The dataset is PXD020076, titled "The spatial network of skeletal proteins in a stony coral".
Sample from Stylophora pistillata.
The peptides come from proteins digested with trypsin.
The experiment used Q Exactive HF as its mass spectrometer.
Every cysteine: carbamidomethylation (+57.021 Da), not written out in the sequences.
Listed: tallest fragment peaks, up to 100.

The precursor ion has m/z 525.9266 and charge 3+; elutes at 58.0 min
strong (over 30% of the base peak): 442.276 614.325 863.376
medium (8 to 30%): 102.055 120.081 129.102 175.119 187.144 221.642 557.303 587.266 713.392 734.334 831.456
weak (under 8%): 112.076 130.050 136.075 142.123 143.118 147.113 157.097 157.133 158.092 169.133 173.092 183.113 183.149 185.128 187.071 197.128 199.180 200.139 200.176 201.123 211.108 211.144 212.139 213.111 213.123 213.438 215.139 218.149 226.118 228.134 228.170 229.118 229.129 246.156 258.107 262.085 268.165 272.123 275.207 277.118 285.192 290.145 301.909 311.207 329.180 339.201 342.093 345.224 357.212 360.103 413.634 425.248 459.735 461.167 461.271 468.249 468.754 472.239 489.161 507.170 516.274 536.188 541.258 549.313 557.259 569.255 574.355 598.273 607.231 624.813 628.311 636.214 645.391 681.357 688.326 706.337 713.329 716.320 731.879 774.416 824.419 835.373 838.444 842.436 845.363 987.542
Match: KVEDDFQ(+0.98)VGDPVAR
How sure: 99%
Modifications: deamidation on Q7 | Formula: C68H106N18O25 | Theoretical neutral mass: 1574.7577 Da | Precursor error: +0.2 ppm | Bonds covered: 12 of 13 | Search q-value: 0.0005 | Precursor neutral mass: 1574.758 Da
Matched peaks:
ion	m/z
y1	175.119
y2	246.156
y3	345.224
y4	442.276
y4^2	221.642
y5	557.303
y6	614.325
y7	713.392
y8	842.436
b2	228.170
b3	357.212
b4	472.239
b5	587.266
b6	734.334
b7	863.376
y1-NH3	158.092
y2-NH3	229.129
y4-NH3	425.248
y8-H2O	824.419
b2-NH3	211.144
b3-H2O	339.201
b5-H2O	569.255
b6-H2O	716.320
b7-H2O	845.363
a2	200.176
a6	706.337
int VG-CO	129.102
int VG	157.097
int PV-CO	169.133
int PV	197.128
int VE-CO	201.123
int VE-H2O	211.108
int VE	229.118
int PVA	268.165
int VGD	272.123
int FQ(+0.98)	277.118
int EDD-H2O	342.093
int EDD	360.103
int EDDF	507.170
imm E	102.055
imm F	120.081